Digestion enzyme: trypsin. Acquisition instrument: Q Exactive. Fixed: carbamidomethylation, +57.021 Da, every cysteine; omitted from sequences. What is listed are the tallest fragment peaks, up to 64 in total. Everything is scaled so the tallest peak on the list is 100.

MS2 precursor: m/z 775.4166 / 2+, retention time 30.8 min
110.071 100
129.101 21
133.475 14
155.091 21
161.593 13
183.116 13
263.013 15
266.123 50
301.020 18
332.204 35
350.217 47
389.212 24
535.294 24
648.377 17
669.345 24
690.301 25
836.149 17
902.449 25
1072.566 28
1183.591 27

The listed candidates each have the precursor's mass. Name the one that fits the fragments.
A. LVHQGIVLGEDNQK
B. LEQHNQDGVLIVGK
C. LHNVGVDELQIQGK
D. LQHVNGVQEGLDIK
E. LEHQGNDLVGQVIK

LVHQGIVLGEDNQK, listed as A.

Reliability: 99%
Annotated peaks:
mz,ion
110.071,imm H
129.101,y1-H2O
266.123,HQ internal
332.204,b3-H2O
350.217,b3
389.212,y3
535.294,b5
648.377,b6
669.345,y12(2+)
690.301,y6
902.449,y8
1072.566,y10
1183.591,y11-NH3